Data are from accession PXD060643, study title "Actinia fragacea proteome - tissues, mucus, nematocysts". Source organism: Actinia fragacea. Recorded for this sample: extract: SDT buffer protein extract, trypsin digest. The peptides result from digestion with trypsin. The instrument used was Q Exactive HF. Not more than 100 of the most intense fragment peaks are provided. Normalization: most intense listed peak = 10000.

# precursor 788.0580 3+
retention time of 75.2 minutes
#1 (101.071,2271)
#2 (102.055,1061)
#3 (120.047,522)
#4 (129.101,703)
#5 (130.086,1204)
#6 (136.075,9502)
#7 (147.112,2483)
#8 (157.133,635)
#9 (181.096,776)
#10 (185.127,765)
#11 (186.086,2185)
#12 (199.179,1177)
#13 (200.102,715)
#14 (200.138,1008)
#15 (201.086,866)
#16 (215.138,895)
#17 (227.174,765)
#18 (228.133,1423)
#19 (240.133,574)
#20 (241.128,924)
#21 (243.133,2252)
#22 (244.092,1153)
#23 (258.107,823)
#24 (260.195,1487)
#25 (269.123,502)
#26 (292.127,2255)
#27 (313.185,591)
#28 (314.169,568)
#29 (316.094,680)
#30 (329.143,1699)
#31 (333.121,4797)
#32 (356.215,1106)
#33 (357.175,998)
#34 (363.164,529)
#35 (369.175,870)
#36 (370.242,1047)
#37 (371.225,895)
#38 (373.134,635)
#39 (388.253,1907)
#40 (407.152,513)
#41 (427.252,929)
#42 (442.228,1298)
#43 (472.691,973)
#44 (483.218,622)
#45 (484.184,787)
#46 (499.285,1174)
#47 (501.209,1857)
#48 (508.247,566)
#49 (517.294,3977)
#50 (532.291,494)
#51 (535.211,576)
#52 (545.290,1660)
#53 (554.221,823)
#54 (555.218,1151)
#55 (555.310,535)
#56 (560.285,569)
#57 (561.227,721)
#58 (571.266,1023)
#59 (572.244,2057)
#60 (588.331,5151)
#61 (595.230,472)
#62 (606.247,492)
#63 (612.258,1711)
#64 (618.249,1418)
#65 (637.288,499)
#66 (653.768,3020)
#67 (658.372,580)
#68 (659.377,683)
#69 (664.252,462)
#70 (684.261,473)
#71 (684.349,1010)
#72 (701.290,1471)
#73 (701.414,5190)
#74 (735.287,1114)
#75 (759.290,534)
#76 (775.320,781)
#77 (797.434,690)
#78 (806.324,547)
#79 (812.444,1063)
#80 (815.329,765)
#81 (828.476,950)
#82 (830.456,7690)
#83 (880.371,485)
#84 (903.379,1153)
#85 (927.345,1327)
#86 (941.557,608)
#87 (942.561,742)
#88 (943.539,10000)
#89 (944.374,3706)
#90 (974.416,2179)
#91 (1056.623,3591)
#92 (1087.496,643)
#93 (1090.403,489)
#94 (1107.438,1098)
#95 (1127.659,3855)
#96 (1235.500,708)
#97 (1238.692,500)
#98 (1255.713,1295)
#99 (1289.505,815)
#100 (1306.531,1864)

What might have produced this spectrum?
1. ANM[Oxidation]PAAENEYQAIIEIAEQIK | 0.99

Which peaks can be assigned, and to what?
101.071 (imm Q); 102.055 (imm E); 129.101 (y1-H2O+); 130.086 (y1-NH3+); 136.075 (imm Y); 147.112 (y1+); 157.133 (AI-CO internal); 185.127 (AI internal); 186.086 (b2+); 199.179 (II-CO internal); 200.102 (QA internal); 201.086 (AE internal); 215.138 (IE-CO internal); 227.174 (II internal); 240.133 (PAA internal); 243.133 (IE internal); 244.092 (EN internal); 258.107 (EQ internal); 260.195 (y2+); 269.123 (b3-CH4SO+); 292.127 (YQ internal); 313.185 (QAI internal); 314.169 (EIA internal); 316.094 (b3-NH3+); 329.143 (AEQ internal); 333.121 (b3+); 356.215 (IIE internal); 363.164 (YQA internal); 369.175 (PAAE internal); 370.242 (y3-H2O+); 371.225 (y3-NH3+); 373.134 (ENE internal); 388.253 (y3+); 407.152 (NEY internal); 427.252 (AIIE internal); 442.228 (IAEQ internal); 483.218 (PAAEN internal); 484.184 (b5-NH3+); 499.285 (y4-H2O+); 501.209 (b5+); 508.247 (b6-CH4SO+); 517.294 (y4+); 535.211 (NEYQ internal); 555.218 (b6-NH3+); 572.244 (b6+); 588.331 (y5+); 612.258 (PAAENE internal); 637.288 (b7-CH4SO+); 684.261 (b7-NH3+); 701.290 (b7+); 701.414 (y6+); 812.444 (y7-H2O+); 815.329 (b8+); 830.456 (y7+); 880.371 (b9-CH4SO+); 927.345 (b9-NH3+); 943.539 (y8+); 944.374 (b9+); 1056.623 (y9+); 1090.403 (b10-NH3+); 1107.438 (b10+); 1127.659 (y10+); 1235.500 (b11+); 1238.692 (y11-NH3+); 1255.713 (y11+); 1289.505 (b12-NH3+); 1306.531 (b12+)

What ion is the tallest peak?
The annotation at m/z 943.539 is y8+, which stands for the last 8 residues (IEIAEQIK), charge 1+.